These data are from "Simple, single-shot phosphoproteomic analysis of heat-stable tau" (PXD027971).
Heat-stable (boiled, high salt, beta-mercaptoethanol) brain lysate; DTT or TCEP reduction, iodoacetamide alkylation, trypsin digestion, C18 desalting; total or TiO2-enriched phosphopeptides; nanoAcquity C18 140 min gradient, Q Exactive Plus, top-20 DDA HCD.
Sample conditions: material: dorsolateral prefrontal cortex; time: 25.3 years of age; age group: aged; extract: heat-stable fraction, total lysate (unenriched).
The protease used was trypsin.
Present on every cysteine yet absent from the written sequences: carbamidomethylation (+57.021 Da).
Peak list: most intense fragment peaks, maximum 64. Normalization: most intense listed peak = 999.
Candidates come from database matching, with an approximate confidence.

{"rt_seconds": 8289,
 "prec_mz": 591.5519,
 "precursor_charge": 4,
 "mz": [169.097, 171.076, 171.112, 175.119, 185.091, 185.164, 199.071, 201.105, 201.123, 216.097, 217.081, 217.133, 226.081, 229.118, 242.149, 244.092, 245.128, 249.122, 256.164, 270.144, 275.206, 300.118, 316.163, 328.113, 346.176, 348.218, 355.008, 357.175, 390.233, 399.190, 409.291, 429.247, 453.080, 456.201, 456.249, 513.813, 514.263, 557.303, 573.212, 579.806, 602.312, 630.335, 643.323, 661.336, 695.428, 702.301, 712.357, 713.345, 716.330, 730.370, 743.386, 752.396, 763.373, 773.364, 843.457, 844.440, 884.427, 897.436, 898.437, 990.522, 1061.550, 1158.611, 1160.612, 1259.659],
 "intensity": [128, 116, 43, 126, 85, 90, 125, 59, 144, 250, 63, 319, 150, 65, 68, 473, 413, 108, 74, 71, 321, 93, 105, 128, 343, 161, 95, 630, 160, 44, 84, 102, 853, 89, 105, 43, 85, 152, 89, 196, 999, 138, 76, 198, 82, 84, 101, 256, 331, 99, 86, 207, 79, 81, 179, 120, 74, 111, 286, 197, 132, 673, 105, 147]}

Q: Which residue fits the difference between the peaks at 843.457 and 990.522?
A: The match is phenylalanine (F): gap 147.065, residue mass 147.068.

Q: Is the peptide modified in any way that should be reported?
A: No modifications to list.

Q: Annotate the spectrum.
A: 275.206 [y2+ +KK], 390.233 [y3+ +D], 602.312 [y5+ +PD], 730.370 [y6+ +Q], 843.457 [y7+ +L], 990.522 [y8+ +F], 1061.550 [y9+ +A], 1158.611 [y10+ +P], 579.806 [y10++], 1259.659 [y11+ +T], 630.335 [y11++], 752.396 [y13++ +PF], 244.092 [b2+ +NE], 357.175 [b3+ +I], 456.249 [b4+ +V], 773.364 [b7+ +TDT], 712.357 [y6-H2O+], 713.345 [y6-NH3+], 743.386 [y13-H2O++], 226.081 [b2-H2O+], 216.097 [a2+], 169.097 [internal PA], 185.091 [internal SP], 199.071 [internal TD-H2O], 201.123 [internal VT], 217.081 [internal TD], 217.133 [internal PF-CO], 242.149 [internal LQ], 245.128 [internal PF], 249.122 [internal FT], 270.144 [internal TPA], 316.163 [internal PAF], 328.113 [internal PDD], 346.176 [internal PFT], 429.247 [internal PAFL], 514.263 [internal PFTPA], 557.303 [internal PAFLQ], 661.336 [internal PFTPAF]

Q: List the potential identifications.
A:
- NEIVTDTSPFTPAFLQPDDKK (very strong, 99%)

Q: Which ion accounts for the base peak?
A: The peak at m/z 602.312 is the ion y5+, which here means the last 5 residues (PDDKK), charge 1+.

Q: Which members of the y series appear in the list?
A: y2, y3, y5, y6, y7, y8, y9, y10, y11 and y13.